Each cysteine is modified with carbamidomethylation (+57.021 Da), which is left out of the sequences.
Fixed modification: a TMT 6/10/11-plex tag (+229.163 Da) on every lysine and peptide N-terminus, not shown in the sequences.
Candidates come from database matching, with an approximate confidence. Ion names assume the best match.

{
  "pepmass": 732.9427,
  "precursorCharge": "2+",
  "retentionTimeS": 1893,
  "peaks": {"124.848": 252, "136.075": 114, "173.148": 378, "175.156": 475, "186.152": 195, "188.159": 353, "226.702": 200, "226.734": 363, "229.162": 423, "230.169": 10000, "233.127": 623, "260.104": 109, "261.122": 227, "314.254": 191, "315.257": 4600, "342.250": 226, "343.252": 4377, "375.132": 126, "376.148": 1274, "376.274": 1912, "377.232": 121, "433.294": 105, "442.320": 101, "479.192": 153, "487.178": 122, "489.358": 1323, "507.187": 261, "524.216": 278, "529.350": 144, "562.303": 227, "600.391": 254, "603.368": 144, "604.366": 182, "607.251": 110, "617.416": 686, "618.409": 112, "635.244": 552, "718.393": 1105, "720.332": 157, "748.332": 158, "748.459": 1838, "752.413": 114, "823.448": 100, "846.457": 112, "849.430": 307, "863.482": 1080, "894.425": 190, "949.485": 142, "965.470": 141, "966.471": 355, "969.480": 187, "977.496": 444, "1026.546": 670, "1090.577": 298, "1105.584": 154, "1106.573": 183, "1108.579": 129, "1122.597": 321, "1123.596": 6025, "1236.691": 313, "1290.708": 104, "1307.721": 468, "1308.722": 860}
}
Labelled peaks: 376.274 (y(1)); 433.294 (y(2)); 752.413 (y(5)); 823.448 (y(6)); 343.252 (b(1)); 442.320 (b(2)); 529.350 (b(3)); 315.257 (a(1)); 230.169 (intact tag)
Top candidate: IVSIASTMGK
Match confidence: 0.99
Modified residues: only the fixed ones; Calculated mass: 1463.8787 Da; Bonds covered: 7 of 9; Neutral mass: 1463.871 Da
Apparently also in the isolation window: IPYDMQLK (2+, m/z 733.43): 489.358 (y(2)); 603.368 (b(3)); 617.416 (y(3)); 718.393 (b(4)); 748.459 (y(4)); 849.430 (b(5)); 863.482 (y(5)); 977.496 (b(6)); 1026.546 (y(6)); 1090.577 (b(7)); 1123.596 (y(7))

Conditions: The biological source of the sample is Arabidopsis thaliana. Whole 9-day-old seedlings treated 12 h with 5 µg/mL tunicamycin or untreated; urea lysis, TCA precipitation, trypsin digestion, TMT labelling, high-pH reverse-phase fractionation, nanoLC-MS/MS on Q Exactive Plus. The sample: material: whole seedlings. Proteolytic enzyme: trypsin. For these spectra the fragmentation method was HCD.